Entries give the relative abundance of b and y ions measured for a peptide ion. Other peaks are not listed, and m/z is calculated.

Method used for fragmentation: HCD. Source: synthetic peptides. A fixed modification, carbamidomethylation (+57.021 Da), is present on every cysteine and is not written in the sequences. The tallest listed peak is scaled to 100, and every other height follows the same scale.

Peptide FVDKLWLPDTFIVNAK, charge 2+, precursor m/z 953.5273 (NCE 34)
147.113 16 y1
218.150 16 y2
247.144 24 b2
332.193 40 y3
362.171 24 b3
431.261 47 y4
490.266 18 b4
544.345 20 y5
603.350 75 b5
608.324 3 b10++
691.414 8 y6
789.429 21 b6
792.461 18 y7
902.513 30 b7
1004.541 100 y9
1117.625 33 y10
1215.641 3 b10
1303.704 36 y11
1362.709 5 b11
1416.789 10 y12

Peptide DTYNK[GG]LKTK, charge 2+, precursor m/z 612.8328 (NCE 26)
147.113 18 y1
217.082 25 b2
248.160 51 y2
376.255 19 y3
423.264 13 y6++
489.340 21 y4
504.795 100 y7++
555.319 67 y8++
731.477 21 y5
736.326 21 b5
845.520 48 y6
849.410 21 b6
977.505 21 b7
1008.584 32 y7
1078.553 17 b8

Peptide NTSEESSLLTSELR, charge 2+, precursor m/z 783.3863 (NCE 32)
175.119 16 y1
216.098 86 b2
288.203 28 y2
303.130 7 b3
417.246 9 y3
432.173 7 b4
504.278 32 y4
561.215 6 b5
605.325 78 y5
648.247 2 b6
675.841 1 y12++
718.409 83 y6
735.279 2 b7
831.493 41 y7
848.363 1 b8
918.525 61 y8
1005.557 100 y9
1134.600 72 y10
1263.643 48 y11
1350.675 80 y12

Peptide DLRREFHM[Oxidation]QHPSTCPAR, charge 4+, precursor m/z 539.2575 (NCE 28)
175.119 5 y1
343.209 11 y3
394.690 100 y7++
456.219 5 b10+++
503.239 11 y4
517.581 11 b12+++
604.287 21 y5
615.296 5 b9++
683.825 63 b10++
691.319 16 y6
788.372 11 y7

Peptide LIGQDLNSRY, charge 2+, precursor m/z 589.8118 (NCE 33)
182.081 3 y1
227.175 11 b2
284.197 2 b3
338.182 1 y2
425.214 5 y3
533.270 2 y9++
539.257 9 y4
652.341 16 y5
767.368 20 y6
895.427 7 y7
952.448 100 y8
1065.532 7 y9

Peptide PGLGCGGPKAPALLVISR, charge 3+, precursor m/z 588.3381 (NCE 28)
155.081 23 b2
175.119 9 y1
268.166 9 b3
375.235 18 y3
434.784 59 y8++
448.226 36 b10++
470.303 9 y9++
474.303 36 y4
496.753 9 b11++
532.271 14 b12++
587.388 45 y5
588.813 27 b13++
599.261 14 b7
639.898 5 y13++
645.355 18 b14++
694.890 9 b15++
700.472 27 y6
719.914 9 y14++
748.424 45 y15++
771.509 18 y7
804.966 36 y16++
824.408 18 b9
833.477 100 y17++
868.561 59 y8
895.445 23 b10
939.599 14 y9

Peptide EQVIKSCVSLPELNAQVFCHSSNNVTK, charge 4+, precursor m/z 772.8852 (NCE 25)
248.160 3 y2
258.108 5 b2
357.177 3 b3
470.261 2 b4
516.263 4 b9++
572.805 2 b10++
597.272 2 y10++
646.806 2 y11++
648.979 70 y17+++
662.347 1 y6
686.674 5 y18+++
710.836 2 y12++
746.354 5 y13++
749.379 3 y7
803.376 12 y14++
845.419 2 b7
859.918 12 y15++
873.760 2 y23+++
886.438 3 y8
911.455 3 y24+++
924.439 8 y16++
944.487 7 b8
972.965 100 y17++
981.476 1 b26+++
987.164 3 y26+++
1029.507 4 y18++
1031.519 5 b9
1046.468 3 y9
1073.023 5 y19++
1144.603 8 b10
1193.537 3 y10
1292.605 2 y11

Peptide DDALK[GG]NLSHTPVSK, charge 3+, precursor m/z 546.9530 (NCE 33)
147.113 37 y1
231.061 100 b2
234.145 57 y2
302.098 78 b3
333.213 8 y3
334.690 11 y6++
378.206 10 y7++
430.266 76 y4
491.769 25 y9++
531.314 28 y5
612.838 82 y10++
668.373 25 y6
669.380 57 y11++
704.899 49 y12++
755.405 36 y7
868.489 18 y8
982.532 25 y9

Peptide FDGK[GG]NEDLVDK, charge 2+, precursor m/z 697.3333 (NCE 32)
147.113 34 y1
262.140 100 y2
263.103 25 b2
320.124 6 b3
361.208 39 y3
474.292 28 y4
537.775 23 y8++
562.262 15 b4
566.286 25 y9++
589.319 26 y5
623.799 12 y10++
676.305 4 b5
718.362 27 y6
805.348 4 b6
832.405 97 y7
920.374 8 b7
1033.458 7 b8
1074.543 11 y8
1131.564 28 y9
1246.591 12 y10